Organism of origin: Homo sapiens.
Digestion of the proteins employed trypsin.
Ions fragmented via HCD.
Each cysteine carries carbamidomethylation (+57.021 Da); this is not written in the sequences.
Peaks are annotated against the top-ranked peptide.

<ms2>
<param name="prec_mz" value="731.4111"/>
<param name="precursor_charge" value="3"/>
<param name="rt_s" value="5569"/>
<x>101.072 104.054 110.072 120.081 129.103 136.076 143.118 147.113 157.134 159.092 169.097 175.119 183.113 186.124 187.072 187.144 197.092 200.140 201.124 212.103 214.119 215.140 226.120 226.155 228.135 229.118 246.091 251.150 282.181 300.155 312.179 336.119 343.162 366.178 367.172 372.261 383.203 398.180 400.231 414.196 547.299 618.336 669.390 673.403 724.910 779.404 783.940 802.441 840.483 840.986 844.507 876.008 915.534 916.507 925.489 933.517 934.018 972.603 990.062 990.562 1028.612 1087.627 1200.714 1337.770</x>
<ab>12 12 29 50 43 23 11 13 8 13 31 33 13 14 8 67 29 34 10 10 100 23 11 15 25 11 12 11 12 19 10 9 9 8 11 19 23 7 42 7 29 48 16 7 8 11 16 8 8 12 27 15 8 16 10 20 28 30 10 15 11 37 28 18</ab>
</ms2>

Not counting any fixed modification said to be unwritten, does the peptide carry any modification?
No, none to report.

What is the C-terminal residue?
Arginine, written R.

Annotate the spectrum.
175.119 [y1 +R] | 400.231 [y3 +PQ] | 547.299 [y4 +F] | 618.336 [y5 +A] | 844.507 [y7 +IL] | 972.603 [y8 +K] | 1087.627 [y9 +D] | 1200.714 [y10 +L] | 1337.770 [y11 +H] | 669.390 [y11 2+] | 783.940 [y13 2+ +TQ] | 840.483 [y14 2+ +L] | 876.008 [y15 2+ +A] | 933.517 [y16 2+ +D] | 990.062 [y17 2+ +L] | 214.119 [b2 +VN] | 383.203 [y3-NH3] | 724.910 [y12-NH3 2+] | 197.092 [b2-NH3] | 186.124 [a2] | 187.072 [int. DA] | 187.144 [int. LT-CO] | 200.140 [int. NL-CO] | 201.124 [int. LD-CO] | 215.140 [int. LT] | 226.120 [int. PQ] | 228.135 [int. NL] | 229.118 [int. LD] | 251.150 [int. HL] | 300.155 [int. LDA] | 343.162 [int. NLD] | 366.178 [int. HLD] | 367.172 [int. TQH] | 414.196 [int. NLDA] | 101.072 [imm. Q] | 110.072 [imm. H] | 120.081 [imm. F] | 840.986 [y14 2+ M+1] | 934.018 [y16 2+ M+1] | 990.562 [y17 2+ M+1]

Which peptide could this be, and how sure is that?
VNLDALTQHLDKILAFPQR
Assignment confidence: very strong

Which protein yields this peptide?
sn-1-specific diacylglycerol lipase ABHD11 (ABHD11, Q8NFV4), residues 225 to 243.

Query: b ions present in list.
b2.

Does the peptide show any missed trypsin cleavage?
Missed sites: 1, after K12.